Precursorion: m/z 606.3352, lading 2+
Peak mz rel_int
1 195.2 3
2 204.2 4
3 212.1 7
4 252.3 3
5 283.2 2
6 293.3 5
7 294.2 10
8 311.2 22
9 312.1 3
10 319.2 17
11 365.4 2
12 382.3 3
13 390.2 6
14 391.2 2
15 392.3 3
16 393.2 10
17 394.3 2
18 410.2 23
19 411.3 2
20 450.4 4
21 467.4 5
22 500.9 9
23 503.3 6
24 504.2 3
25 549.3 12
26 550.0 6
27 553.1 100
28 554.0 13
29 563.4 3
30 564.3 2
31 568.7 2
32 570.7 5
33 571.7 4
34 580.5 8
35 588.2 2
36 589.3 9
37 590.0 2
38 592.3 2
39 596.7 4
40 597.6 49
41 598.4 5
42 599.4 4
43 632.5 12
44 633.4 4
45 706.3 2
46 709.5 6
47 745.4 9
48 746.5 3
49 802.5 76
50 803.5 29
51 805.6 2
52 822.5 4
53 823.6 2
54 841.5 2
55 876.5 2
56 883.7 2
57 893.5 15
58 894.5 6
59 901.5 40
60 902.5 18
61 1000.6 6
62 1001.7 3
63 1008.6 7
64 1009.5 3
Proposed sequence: NPVVGIELAN(deam)GK
Chance of being right: 99%
PTMs: deamidation on N10 | Molecular formula: C53H90N14O18 | Calculated mass: 1210.6558 Da | Intensity explained: 72% | Bond coverage: 10 of 11 | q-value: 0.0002 | Measured neutral mass: 1210.656 Da | Residues the ladder does not order: G11-K12
Peak assignments: 802.5: y8, 597.6: precursor-H2O 2+, 901.5: y9, 803.5: y8 iso1, 410.2: b4, 311.2: b3, 902.5: y9 iso1, 319.2: y3, 893.5: b9, 549.3: y11 2+, 632.5: y6, 294.2: b3-NH3, 393.2: b4-NH3, 500.9: y10 2+, 745.4: y7, 580.5: b6, 212.1: b2, 1008.6: b10, 1000.6: y10, 894.5: b9 iso1, 709.5: b7, 503.3: y5, 390.2: y4, 293.3: b3-H2O, 467.4: b5, 822.5: b8, 633.4: y6 iso1, 204.2: y2, 450.4: b5-NH3, 382.3: a4, 392.3: b4-H2O, 1001.7: y10 iso1, 195.2: b2-NH3, 1009.5: b10 iso1, 746.5: y7 iso1, 563.4: b6-NH3, 411.3: b4 iso1, 883.7: y9-H2O, 394.3: b4-NH3 iso1, 283.2: a3, 823.6: b8 iso1, 876.5: b9-NH3, 391.2: y4 iso1

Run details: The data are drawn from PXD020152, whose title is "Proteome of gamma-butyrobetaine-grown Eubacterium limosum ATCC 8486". The sample analysed here came from Eubacterium limosum. Conditions of this sample: strain: ATCC 8486; genome: CP019962.1; material: cells; treatment: gamma-butyrobetaine as growth substrate; dose: 50 mM; medium: defined anaerobic low salt medium. Enzymatic digestion was performed using trypsin. Note that the instrument was Orbitrap Fusion. Fragment masses are of low resolution, good to about 0.5 m/z.